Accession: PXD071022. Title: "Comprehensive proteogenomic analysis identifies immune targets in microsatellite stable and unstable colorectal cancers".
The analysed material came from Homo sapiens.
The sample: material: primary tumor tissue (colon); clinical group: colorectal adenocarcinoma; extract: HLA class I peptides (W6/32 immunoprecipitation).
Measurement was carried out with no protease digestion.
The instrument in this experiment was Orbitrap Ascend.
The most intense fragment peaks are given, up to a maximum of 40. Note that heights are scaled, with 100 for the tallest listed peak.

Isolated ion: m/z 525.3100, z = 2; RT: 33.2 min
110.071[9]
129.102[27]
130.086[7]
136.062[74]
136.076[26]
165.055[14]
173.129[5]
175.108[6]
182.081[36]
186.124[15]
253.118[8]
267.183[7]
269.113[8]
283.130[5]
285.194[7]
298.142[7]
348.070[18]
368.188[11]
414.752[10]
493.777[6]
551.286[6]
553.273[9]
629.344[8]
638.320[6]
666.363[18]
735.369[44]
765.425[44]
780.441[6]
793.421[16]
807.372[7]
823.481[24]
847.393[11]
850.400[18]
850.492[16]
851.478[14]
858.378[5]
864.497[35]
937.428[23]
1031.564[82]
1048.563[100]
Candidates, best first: {"GKVVLSRQY": "very strong, 99%"}
Mods: none
Molecular formula: C47H80N14O13
Calculated mass: 1048.6029 Da
Mass error: +2.4 ppm
Bond coverage: 5 of 8
From protein: Transmembrane emp24 domain-containing protein 4 (TMED4, Q7Z7H5)
Location: 86-94
Taxon: Homo sapiens
Order not fixed by the main ion series: G1-K2, S6-Q8
Matched peaks: 136.076 [imm. Y], 182.081 [y1], 186.124 [b2], 267.183 [b3-18], 285.194 [b3], 553.273 [y4], 666.363 [y5], 765.425 [y6], 864.497 [y7]